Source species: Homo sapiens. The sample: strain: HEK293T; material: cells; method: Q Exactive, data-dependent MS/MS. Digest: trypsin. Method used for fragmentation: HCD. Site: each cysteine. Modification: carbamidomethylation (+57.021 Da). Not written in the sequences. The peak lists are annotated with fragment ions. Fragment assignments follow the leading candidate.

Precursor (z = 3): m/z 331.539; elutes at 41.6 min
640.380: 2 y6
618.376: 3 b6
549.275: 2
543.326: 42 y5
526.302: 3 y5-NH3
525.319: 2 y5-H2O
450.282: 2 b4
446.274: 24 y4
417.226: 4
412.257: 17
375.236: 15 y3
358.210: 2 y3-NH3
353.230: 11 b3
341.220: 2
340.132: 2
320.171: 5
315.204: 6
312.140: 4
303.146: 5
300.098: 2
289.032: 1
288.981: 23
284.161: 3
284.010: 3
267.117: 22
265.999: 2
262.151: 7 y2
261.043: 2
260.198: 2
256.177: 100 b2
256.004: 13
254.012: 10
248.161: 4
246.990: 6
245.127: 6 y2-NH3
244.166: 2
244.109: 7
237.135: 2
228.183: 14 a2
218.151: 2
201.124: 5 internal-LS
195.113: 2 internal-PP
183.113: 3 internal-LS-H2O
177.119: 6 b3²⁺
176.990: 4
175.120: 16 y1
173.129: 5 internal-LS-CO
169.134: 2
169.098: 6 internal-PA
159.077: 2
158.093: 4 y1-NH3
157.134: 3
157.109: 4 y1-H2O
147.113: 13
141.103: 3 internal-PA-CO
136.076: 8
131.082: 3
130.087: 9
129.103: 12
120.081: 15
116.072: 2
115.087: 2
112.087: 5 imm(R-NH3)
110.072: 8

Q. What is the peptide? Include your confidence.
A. RVPPPALSR - high, 99%

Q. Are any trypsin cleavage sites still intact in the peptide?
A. Yes, 1; the enzyme did not cut after R1.

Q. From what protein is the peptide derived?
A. Eukaryotic translation initiation factor 3 subunit A (EIF3A, Q14152), residues 1329 to 1337.